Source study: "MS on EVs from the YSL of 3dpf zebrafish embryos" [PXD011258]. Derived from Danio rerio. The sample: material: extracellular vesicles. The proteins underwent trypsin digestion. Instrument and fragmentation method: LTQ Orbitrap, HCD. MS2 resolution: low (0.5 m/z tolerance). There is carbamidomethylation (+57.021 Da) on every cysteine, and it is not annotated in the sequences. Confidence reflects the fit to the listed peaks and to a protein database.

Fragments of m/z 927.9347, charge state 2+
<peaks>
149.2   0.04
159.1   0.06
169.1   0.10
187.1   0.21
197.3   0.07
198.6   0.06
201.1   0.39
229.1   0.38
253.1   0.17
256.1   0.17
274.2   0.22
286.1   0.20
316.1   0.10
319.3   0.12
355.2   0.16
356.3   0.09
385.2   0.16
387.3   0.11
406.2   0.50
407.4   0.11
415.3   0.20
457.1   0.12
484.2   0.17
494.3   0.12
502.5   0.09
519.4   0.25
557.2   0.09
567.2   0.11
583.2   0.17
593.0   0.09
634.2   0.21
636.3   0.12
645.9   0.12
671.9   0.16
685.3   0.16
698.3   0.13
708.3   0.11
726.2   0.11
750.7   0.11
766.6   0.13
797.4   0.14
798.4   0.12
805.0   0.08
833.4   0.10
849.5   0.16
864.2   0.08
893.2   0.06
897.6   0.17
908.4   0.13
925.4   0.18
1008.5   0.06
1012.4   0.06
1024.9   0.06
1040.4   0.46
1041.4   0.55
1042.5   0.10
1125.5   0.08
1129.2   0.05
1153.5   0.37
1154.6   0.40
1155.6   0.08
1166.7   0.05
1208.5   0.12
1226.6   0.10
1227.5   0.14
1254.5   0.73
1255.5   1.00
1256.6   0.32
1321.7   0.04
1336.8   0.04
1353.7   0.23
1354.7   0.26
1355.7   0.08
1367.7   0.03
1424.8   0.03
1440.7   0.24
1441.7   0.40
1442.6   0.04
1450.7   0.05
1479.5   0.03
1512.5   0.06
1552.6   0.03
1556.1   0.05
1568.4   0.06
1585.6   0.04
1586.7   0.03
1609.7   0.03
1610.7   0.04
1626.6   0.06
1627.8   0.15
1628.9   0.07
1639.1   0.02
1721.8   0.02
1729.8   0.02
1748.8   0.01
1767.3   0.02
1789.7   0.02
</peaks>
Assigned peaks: 201.1: a2, 229.1: b2, 286.1: b3, 319.3: y3, 387.3: a4, 406.2: y4, 415.3: b4, 484.2: b5-H2O, 519.4: y5, 583.2: b6-H2O, 634.2: y6, 685.3: b7-NH3, 797.4: y7, 805.0: y15-H2O++, 908.4: y8-NH3, 925.4: y8, 1040.4: y9, 1041.4: b10-NH3, 1042.5: b10-NH3 13C, 1153.5: y10, 1254.5: y11, 1353.7: y12, 1440.7: y13, 1552.6: y14-NH3, 1609.7: y15-NH3, 1626.6: y15
Suggested sequence: VEGESVTLDQYDISGS(fo)K
Chance of being right: 80%
Alternative assignments: VEGESVTLDQYDIS(fo)GSK (confidence 10%)
Neutral mass: 1853.855 Da